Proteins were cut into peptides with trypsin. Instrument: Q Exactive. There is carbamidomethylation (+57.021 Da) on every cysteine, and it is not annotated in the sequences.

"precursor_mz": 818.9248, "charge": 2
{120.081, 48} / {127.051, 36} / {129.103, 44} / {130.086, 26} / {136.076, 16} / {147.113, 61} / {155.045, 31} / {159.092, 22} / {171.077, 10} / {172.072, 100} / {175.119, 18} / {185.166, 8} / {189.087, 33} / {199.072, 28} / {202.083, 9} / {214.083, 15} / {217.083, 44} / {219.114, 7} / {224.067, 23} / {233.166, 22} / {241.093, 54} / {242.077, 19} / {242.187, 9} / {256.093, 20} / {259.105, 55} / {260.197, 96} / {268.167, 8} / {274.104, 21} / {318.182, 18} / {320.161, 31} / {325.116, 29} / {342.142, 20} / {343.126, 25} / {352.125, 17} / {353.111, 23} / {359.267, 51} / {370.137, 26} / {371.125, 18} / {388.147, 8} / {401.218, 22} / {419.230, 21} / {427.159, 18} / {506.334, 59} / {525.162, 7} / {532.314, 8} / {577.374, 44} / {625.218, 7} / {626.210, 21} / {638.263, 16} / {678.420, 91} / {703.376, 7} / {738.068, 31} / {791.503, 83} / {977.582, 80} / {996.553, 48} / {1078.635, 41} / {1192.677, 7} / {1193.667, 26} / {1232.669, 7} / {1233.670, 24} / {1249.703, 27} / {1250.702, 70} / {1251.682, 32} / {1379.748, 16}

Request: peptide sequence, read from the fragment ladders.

Precursor (2+) at m/z 818.9248: neutral mass 1635.835 Da.

Starting from water plus a proton (19.018), the y series reads from the C-terminus:
y1 147.113: +128.095 = K
y2 260.197: +113.084 = L/I
y3 359.267: +99.070 = V
y4 506.334: +147.067 = F
y5 577.374: +71.040 = A
y6 678.420: +101.046 = T
y7 791.503: +113.083 = L/I
y8 977.582: +186.079 = W
y9 1078.635: +101.053 = T
y10 1192.677: +114.042 = N
y11 1249.703: +57.026 = G
MH+ minus the last y ion: 387.14 = unidentified residues

The b series goes from the N-terminus, and its starting value is a proton (1.007):
b2 172.072: +171.065 = a gap that may be G + N (this step gives no order)
b3 259.105: +87.033 = S
b4 388.147: +129.042 = E

Partial sequence: [171.065 Da]SEGNTWLTAFVLK. L stands for leucine or isoleucine, which have the same mass.

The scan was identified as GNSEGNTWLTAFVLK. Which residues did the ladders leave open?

Gap 171.065 -> GN (171.064)
Whole peptide: calculated 1635.826 Da, measured 1635.835.

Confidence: 99%
Fragment annotation: 147.113 -> y1; 260.197 -> y2; 359.267 -> y3; 506.334 -> y4; 577.374 -> y5; 678.420 -> y6; 791.503 -> y7; 977.582 -> y8; 1078.635 -> y9; 1192.677 -> y10; 1249.703 -> y11; 172.072 -> b2; 259.105 -> b3; 388.147 -> b4; 129.103 -> y1-H2O; 130.086 -> y1-NH3; 242.187 -> y2-H2O; 1232.669 -> y11-NH3; 155.045 -> b2-NH3; 241.093 -> b3-H2O; 242.077 -> b3-NH3; 370.137 -> b4-H2O; 371.125 -> b4-NH3; 427.159 -> b5-H2O; 189.087 -> SE-CO internal; 199.072 -> SE-H2O internal; 202.083 -> NS internal; 217.083 -> SE internal; 219.114 -> AF internal; 256.093 -> SEG-H2O internal; 274.104 -> SEG internal; 318.182 -> AFV internal; 320.161 -> TAF internal; 401.218 -> TWL internal; 419.230 -> TAFV internal; 120.081 -> immonium F; 159.092 -> immonium W